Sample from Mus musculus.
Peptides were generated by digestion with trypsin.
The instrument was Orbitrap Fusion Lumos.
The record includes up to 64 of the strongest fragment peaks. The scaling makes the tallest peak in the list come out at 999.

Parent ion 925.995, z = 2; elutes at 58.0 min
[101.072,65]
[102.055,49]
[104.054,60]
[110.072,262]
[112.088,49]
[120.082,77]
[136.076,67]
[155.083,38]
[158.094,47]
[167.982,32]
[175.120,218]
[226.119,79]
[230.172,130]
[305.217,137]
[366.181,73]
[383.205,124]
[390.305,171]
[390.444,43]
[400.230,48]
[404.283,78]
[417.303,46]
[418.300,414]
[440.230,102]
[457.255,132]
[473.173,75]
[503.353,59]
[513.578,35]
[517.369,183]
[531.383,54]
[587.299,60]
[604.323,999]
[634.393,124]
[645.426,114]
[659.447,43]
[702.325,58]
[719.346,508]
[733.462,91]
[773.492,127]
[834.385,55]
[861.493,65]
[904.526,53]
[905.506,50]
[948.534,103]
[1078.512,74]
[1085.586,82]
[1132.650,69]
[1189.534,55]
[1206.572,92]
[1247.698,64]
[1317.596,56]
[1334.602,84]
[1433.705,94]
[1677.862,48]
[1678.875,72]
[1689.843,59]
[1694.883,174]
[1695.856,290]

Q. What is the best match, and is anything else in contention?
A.
- [TMTpro]-LVQQMLDDFGPQR, probability 99%

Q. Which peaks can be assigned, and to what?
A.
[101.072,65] immonium Q
[102.055,49] n/a
[104.054,60] immonium M
[110.072,262] n/a
[112.088,49] immonium R-NH3
[120.082,77] immonium F
[136.076,67] n/a
[155.083,38] int GP
[158.094,47] y1-NH3+
[167.982,32] n/a
[175.120,218] y1+
[226.119,79] int PQ
[230.172,130] n/a
[305.217,137] intact tag
[366.181,73] n/a
[383.205,124] y3-NH3+
[390.305,171] a1+
[390.444,43] n/a
[400.230,48] y3+
[404.283,78] n/a
[417.303,46] n/a
[418.300,414] b1+
[440.230,102] y4-NH3+
[457.255,132] y4+
[473.173,75] n/a
[503.353,59] n/a
[513.578,35] n/a
[517.369,183] b2+
[531.383,54] n/a
[587.299,60] y5-NH3+
[604.323,999] y5+
[634.393,124] n/a
[645.426,114] b3+
[659.447,43] n/a
[702.325,58] y6-NH3+
[719.346,508] y6+
[733.462,91] n/a
[773.492,127] b4+
[834.385,55] y7+
[861.493,65] n/a
[904.526,53] b5+
[905.506,50] n/a
[948.534,103] n/a
[1078.512,74] y9+
[1085.586,82] n/a
[1132.650,69] b7+
[1189.534,55] y10-NH3+
[1206.572,92] y10+
[1247.698,64] n/a
[1317.596,56] y11-NH3+
[1334.602,84] y11+
[1433.705,94] y12+
[1677.862,48] n/a
[1678.875,72] n/a
[1689.843,59] n/a
[1694.883,174] n/a
[1695.856,290] n/a

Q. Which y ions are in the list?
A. y1, y3, y4, y5, y6, y7, y9, y10, y11 and y12.

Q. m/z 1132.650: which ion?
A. The ion b7+ accounts for m/z 1132.650: the first 7 residues (LVQQMLD), charge 1+.

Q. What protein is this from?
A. Uroporphyrinogen decarboxylase (Urod, P70697), residues 320 to 332.

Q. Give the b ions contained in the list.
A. b1, b2, b3, b4, b5 and b7.